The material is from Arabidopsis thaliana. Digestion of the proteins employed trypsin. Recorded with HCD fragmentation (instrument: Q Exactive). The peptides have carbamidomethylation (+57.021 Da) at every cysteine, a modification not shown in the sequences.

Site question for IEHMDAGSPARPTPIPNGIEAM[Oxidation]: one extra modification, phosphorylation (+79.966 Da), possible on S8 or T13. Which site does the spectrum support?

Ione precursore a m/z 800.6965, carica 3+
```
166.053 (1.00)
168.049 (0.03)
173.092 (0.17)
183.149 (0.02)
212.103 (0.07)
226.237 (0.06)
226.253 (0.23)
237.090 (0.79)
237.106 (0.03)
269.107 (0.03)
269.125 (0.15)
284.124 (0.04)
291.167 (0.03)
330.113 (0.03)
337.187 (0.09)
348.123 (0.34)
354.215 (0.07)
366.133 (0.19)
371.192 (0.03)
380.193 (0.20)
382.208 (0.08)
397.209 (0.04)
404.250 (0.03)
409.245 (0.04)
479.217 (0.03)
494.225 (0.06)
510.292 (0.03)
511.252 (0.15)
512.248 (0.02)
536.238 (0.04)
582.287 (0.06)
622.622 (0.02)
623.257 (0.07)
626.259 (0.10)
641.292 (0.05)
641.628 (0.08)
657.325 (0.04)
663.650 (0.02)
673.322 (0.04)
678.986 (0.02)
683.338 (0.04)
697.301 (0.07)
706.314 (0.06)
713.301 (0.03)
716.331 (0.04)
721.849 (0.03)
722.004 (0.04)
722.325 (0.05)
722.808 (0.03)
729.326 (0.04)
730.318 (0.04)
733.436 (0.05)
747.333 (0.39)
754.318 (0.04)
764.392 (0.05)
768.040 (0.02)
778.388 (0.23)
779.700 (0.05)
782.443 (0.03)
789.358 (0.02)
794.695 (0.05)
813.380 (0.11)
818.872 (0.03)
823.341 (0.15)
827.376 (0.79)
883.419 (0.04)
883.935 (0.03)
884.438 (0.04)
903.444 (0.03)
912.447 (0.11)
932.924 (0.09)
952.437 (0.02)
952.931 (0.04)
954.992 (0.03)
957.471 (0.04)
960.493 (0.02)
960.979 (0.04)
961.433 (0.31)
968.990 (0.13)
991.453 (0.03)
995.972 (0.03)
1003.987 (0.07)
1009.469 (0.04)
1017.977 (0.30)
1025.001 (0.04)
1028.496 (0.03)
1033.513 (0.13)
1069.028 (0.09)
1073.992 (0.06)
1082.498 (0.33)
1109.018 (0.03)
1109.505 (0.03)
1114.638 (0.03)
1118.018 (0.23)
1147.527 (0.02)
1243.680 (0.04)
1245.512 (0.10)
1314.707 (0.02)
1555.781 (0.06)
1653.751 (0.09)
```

Localization to S8 is in line with b11++ at 623.257 and b11+ at 1245.512; localization to T13 is not. The residue carrying it is S8: IEHMDAGS[Phospho]PARPTPIPNGIEAM[Oxidation].

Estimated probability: 99%
What each peak is: 166.053 [y1+], 173.092 [y2-CH4SO+], 212.103 [internal-PN], 237.090 [y2+], 269.107 [internal-HM], 269.125 [internal-PNG], 348.123 [y3-H2O+], 366.133 [y3+], 371.192 [internal-GIEA], 380.193 [b3+], 382.208 [internal-IPNG], 409.245 [internal-PTPI], 479.217 [y4+], 511.252 [internal-PNGIE], 536.238 [y5+], 582.287 [internal-PNGIEA], 623.257 [b11++], 626.259 [b5+], 673.322 [b13-H3PO4++], 683.338 [y7-CH4SO+], 697.301 [b6+], 713.301 [b13-H2O++], 721.849 [b14-H3PO4++], 729.326 [y7-H2O+], 747.333 [y7+], 754.318 [b7+], 768.040 [p-H3PO4+++], 778.388 [b15-H3PO4++], 794.695 [p-H2O+++], 823.341 [b8-H3PO4+], 827.376 [b15++], 883.935 [b17-H3PO4++], 884.438 [b17-H3PO4++ 13C], 912.447 [b18-H3PO4++], 932.924 [b17++], 952.437 [b18-H2O++], 952.931 [b18-NH3++], 957.471 [y9+], 961.433 [b18++], 968.990 [b19-H3PO4++], 1009.469 [b19-NH3++], 1017.977 [b19++], 1033.513 [b20-H3PO4++], 1069.028 [b21-H3PO4++], 1073.992 [b20-NH3++], 1082.498 [b20++], 1109.018 [b21-H2O++], 1109.505 [b21-NH3++], 1118.018 [b21++], 1147.527 [b11-H3PO4+], 1245.512 [b11+], 1555.781 [b15-H3PO4+], 1653.751 [b15+]